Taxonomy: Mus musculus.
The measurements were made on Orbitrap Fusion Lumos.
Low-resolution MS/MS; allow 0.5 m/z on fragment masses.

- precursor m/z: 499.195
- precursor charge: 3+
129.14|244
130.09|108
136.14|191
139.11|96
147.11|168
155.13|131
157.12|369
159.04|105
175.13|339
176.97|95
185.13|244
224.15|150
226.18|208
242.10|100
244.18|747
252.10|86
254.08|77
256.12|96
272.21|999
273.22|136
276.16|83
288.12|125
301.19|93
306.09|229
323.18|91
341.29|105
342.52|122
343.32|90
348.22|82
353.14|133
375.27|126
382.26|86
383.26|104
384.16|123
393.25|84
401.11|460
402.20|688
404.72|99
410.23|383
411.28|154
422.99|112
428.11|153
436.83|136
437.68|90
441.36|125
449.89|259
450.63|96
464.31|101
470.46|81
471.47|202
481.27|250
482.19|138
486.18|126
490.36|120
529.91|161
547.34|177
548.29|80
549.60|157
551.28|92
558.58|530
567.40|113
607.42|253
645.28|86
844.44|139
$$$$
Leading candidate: SPGS(+79.97)VSTHHSS(+79.97)PR (prob. 50%) / SPGSVSTHHS(+79.97)S(+79.97)PR (prob. 40%)
The fragments leave the site open.
From protein: Membrane-associated guanylate kinase, WW and PDZ domain-containing protein 2 (Magi2, Q9WVQ1)
Location: 874-886
Taxon: Mus musculus
Neutral mass: 1494.563 Da
Peak labels for the first candidate:
  157.12 a2 or y1-18
  175.13 y1
  185.13 b2
  224.15 b3-18
  242.10 b3
  254.08 y2-18
  272.21 y2
  341.29 y3-98
  401.11 y6^2
  402.20 y7-98^2
  410.23 b5-98
  436.83 b9-98^2
  645.28 y5-18